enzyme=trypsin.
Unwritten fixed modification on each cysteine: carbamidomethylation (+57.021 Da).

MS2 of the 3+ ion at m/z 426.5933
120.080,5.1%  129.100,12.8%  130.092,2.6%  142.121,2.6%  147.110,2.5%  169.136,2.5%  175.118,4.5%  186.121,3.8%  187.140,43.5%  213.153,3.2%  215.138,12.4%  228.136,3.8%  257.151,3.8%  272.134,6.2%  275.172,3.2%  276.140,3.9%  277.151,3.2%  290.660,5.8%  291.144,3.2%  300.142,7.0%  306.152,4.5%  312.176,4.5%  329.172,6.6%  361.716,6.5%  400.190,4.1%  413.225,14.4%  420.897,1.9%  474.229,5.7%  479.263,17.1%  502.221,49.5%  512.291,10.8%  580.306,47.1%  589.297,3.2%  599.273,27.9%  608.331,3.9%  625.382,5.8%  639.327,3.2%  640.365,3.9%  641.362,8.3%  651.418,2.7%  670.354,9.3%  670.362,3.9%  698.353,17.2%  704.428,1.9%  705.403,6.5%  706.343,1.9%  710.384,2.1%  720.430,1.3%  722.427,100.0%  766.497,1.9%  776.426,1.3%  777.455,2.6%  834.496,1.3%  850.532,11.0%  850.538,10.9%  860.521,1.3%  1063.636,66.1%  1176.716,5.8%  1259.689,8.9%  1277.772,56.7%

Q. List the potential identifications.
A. TLNVKPLVTHR [99%]

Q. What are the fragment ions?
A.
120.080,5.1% [unassigned]  129.100,12.8% [unassigned]  130.092,2.6% [unassigned]  142.121,2.6% [unassigned]  147.110,2.5% [unassigned]  169.136,2.5% [unassigned]  175.118,4.5% [y1+]  186.121,3.8% [unassigned]  187.140,43.5% [unassigned]  213.153,3.2% [unassigned]  215.138,12.4% [b2+]  228.136,3.8% [unassigned]  257.151,3.8% [unassigned]  272.134,6.2% [unassigned]  275.172,3.2% [unassigned]  276.140,3.9% [unassigned]  277.151,3.2% [unassigned]  290.660,5.8% [unassigned]  291.144,3.2% [unassigned]  300.142,7.0% [unassigned]  306.152,4.5% [unassigned]  312.176,4.5% [y2+]  329.172,6.6% [unassigned]  361.716,6.5% [y6++]  400.190,4.1% [unassigned]  413.225,14.4% [y3+]  420.897,1.9% [unassigned]  474.229,5.7% [unassigned]  479.263,17.1% [unassigned]  502.221,49.5% [unassigned]  512.291,10.8% [y4+]  580.306,47.1% [unassigned]  589.297,3.2% [unassigned]  599.273,27.9% [unassigned]  608.331,3.9% [unassigned]  625.382,5.8% [y5+]  639.327,3.2% [unassigned]  640.365,3.9% [unassigned]  641.362,8.3% [unassigned]  651.418,2.7% [unassigned]  670.354,9.3% [unassigned]  670.362,3.9% [unassigned]  698.353,17.2% [unassigned]  704.428,1.9% [y6-H2O+]  705.403,6.5% [y6-NH3+]  706.343,1.9% [unassigned]  710.384,2.1% [unassigned]  720.430,1.3% [unassigned]  722.427,100.0% [y6+]  766.497,1.9% [unassigned]  776.426,1.3% [unassigned]  777.455,2.6% [unassigned]  834.496,1.3% [unassigned]  850.532,11.0% [y7+]  850.538,10.9% [unassigned]  860.521,1.3% [unassigned]  1063.636,66.1% [y9+]  1176.716,5.8% [y10+]  1259.689,8.9% [unassigned]  1277.772,56.7% [p+]

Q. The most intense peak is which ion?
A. m/z 722.427, ion y6+, the last 6 residues (PLVTHR), charge 1+.

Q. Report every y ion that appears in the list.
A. y1, y2, y3, y4, y5, y6, y7, y9 and y10.